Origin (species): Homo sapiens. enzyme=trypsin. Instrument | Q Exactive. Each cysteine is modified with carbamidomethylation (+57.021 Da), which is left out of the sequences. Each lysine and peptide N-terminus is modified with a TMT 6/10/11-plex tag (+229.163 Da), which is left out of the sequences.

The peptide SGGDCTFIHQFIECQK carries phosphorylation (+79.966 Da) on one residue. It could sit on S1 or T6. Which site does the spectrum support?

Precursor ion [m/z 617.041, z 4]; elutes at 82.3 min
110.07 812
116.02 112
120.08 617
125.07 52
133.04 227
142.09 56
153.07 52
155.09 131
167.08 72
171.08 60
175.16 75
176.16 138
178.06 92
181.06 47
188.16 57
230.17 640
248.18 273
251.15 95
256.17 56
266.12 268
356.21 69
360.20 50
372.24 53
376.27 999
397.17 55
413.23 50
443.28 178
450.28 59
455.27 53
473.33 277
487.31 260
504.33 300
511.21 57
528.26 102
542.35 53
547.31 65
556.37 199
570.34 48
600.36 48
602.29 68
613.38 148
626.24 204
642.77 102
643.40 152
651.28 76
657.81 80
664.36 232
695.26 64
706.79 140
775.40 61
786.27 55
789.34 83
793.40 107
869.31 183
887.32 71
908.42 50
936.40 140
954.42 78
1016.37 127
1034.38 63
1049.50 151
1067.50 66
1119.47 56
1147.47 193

S1 is the site: S[Phospho]GGDCTFIHQFIECQK. Agreement with b1 at 397.17, b3 at 511.21 and b4 at 626.24 is found for S1 but not for T6.

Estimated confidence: 0.99
Fragment annotation: H immonium (110.07); F immonium (120.08); C(cam) immonium (133.04); intact tag (230.17); int(IH) (251.15); int(HQ) (266.12); b2-98 (356.21); y1 (376.27); b1 (397.17); b3-98 (413.23); y2-17 (487.31); y2 (504.33); b3 (511.21); b4-98 (528.26); b4 (626.24); b9^2 (642.77); b10-98^2 (657.81); y3 (664.36); b10^2 (706.79); y4-18 (775.40); b5 (786.27); b6-98 (789.34); y4 (793.40); b6-18 (869.31); b6 (887.32); b7-98 (936.40); b7-18 (1016.37); b7 (1034.38); b8-98 (1049.50); a8 (1119.47); b8 (1147.47)